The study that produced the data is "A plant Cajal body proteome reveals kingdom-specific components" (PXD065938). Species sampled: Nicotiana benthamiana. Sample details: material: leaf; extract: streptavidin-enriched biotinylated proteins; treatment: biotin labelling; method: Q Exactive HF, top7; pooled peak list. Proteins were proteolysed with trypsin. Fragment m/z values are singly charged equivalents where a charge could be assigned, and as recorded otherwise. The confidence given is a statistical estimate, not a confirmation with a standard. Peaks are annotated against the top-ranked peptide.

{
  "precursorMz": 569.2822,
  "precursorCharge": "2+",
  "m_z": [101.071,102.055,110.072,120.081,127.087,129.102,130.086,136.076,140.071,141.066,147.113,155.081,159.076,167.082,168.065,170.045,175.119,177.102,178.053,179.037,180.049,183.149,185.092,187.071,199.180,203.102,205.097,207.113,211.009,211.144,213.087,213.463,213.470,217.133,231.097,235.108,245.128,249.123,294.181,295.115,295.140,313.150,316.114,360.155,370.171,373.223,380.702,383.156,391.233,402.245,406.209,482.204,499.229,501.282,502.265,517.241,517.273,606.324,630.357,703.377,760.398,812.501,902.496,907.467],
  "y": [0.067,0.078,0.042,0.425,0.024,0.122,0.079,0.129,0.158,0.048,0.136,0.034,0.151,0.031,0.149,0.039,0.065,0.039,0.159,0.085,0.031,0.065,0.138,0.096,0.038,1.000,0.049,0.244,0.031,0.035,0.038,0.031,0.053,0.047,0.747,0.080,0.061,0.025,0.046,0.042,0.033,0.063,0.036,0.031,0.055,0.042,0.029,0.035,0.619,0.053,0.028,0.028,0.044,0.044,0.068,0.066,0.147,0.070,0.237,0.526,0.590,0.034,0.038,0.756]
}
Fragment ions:
immonium Q 101.071
immonium E 102.055
immonium F 120.081
internal GP-CO 127.087
y1-H2O 129.102
y1-NH3 130.086
y1 147.113
internal GP 155.081
internal PS-H2O 167.082
internal FG-CO 177.102
internal PS 185.092
a2 203.102
internal FG 205.097
b2-H2O 213.087
internal PF-CO 217.133
b2 231.097
internal PF 245.128
y2 294.181
internal PSQ-H2O 295.140
internal PSQ 313.150
b3-H2O 360.155
internal GPSQ 370.171
y3-H2O 373.223
y7 2+ 380.702
y3 391.233
y4-H2O 501.282
y4-NH3 502.265
y5 606.324
y6 703.377
y7 760.398
y8 907.467
Putative peptide: TEFGPSQPFK [0.99]
Formula: C53H76N12O16 | Calculated monoisotopic mass: 1136.5502 Da | Matched intensity: 71% | Bonds covered: 7 of 9 | Neutral mass: 1136.550 Da | Order not shown by the fragments: T1-E2, S6-Q7